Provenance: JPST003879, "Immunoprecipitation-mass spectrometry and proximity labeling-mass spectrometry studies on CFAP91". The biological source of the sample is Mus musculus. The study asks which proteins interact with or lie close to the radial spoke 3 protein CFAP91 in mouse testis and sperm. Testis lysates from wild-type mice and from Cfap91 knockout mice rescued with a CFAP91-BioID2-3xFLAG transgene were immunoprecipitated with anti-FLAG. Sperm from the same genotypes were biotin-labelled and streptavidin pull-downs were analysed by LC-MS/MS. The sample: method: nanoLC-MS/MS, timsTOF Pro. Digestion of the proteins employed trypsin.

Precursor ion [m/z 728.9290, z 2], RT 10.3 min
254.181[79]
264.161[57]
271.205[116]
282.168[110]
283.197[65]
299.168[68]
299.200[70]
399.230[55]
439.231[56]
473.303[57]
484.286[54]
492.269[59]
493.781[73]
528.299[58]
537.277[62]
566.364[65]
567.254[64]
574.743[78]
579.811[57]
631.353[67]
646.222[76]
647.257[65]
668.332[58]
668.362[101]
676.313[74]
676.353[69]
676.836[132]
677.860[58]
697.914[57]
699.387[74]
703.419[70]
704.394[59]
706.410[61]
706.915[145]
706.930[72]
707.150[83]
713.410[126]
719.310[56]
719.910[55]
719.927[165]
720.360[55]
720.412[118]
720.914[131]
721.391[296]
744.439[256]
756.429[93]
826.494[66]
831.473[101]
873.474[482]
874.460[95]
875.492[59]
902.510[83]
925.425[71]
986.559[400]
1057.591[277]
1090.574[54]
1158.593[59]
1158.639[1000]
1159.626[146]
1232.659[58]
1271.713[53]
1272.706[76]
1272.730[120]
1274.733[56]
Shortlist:
  [Carbamidomethyl]-KLTALEINQITR, probability 60%
  K[Carbamidomethyl]LTALEINQITR, probability 25%
  something else, probability 15%
The peaks do not settle the modification site.
Source protein: WD repeat-containing protein 35 (Wdr35, Q8BND3)
Residues: 459-470
Taxon: Mus musculus
Fragment annotation, assuming the first: {"299.200": "b2", "493.781": "y8(2+)", "566.364": "b5-18", "631.353": "y5", "713.410": "b6", "719.927": "parent-18(2+)", "720.412": "parent-17(2+)", "720.914": "parent-17(2+) iso1", "744.439": "y6", "826.494": "b7", "873.474": "y7", "986.559": "y8", "1057.591": "y9", "1158.639": "y10", "1271.713": "y11", "1272.706": "y11 iso1"}